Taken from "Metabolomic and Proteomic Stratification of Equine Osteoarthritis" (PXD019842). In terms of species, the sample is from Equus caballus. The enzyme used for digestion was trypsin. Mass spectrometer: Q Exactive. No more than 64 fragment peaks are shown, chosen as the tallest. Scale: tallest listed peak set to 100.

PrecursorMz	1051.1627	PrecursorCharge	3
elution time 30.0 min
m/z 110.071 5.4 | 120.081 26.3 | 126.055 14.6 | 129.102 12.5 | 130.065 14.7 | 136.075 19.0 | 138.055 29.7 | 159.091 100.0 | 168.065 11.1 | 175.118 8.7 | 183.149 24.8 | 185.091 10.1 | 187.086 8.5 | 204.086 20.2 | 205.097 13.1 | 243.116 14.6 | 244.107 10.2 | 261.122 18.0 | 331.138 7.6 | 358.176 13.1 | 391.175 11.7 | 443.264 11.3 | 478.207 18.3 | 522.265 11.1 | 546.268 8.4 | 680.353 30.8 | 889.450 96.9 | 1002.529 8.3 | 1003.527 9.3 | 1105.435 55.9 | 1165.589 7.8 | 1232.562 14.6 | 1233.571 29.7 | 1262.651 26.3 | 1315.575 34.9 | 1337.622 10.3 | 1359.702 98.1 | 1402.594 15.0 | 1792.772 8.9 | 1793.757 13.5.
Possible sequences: {"FGWSPIPSC[+57.0215]REVTC[+57.0215]DPPYIPNGVYSPR": "90%"}
PTMs: carbamidomethylation on C9 and carbamidomethylation on C14 | Elemental formula: C142H207N37O41S2 | Calculated monoisotopic mass: 3150.4692 Da | Intensity explained: 64% | Cleavages seen: 11 of 26 | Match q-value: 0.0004 | Protein's organism: Equus caballus | Observed mass: 3150.466 Da
Peaks accounted for:
ion	m/z
immonium F	120.081
immonium Y	136.075
immonium W	159.091
y(1)	175.118
SP internal	185.091
b(2)-H2O	187.086
b(2)	205.097
GW internal	244.107
PY internal	261.122
GWS internal	331.138
PPY internal	358.176
b(3)	391.175
b(4)	478.207
y(4)	522.265
y(12) 2+	680.353
y(8)	889.450
y(9)	1002.529
y(9) M+1	1003.527
y(10)	1165.589
y(21) 2+	1232.562
y(11)	1262.651
y(12)	1359.702
b(15)	1792.772